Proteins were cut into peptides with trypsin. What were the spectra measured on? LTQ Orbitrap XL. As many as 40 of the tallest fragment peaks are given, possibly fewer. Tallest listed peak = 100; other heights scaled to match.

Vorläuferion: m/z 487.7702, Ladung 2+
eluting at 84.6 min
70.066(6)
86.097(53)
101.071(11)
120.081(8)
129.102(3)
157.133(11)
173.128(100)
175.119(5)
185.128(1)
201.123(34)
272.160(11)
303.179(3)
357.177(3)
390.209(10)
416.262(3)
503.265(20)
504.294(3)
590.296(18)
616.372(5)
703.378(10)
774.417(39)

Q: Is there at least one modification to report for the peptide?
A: Negative.

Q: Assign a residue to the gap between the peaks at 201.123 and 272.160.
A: The two peaks differ by 71.037; this matches alanine (A), residue mass 71.037.

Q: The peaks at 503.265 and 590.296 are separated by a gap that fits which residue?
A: Observed difference: 87.031. Matching residue: serine (S). Residue mass: 87.032.

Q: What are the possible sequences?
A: SIAISPQMK
Reliability: 0.98

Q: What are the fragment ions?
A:
m/z 70.066: Imm-P
m/z 86.097: Imm-L/I
m/z 101.071: Imm-Q
m/z 129.102: y1-H2O+
m/z 157.133: int IA-CO
m/z 173.128: a2+
m/z 185.128: int IA
m/z 201.123: b2+
m/z 272.160: b3+
m/z 503.265: y4+
m/z 590.296: y5+
m/z 703.378: y6+
m/z 774.417: y7+

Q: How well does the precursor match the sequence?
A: The expected m/z is 487.7706, making the error -0.8 ppm.

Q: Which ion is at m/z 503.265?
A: mz=503.265; ion=y4+; description=the last 4 residues (PQMK), charge 1+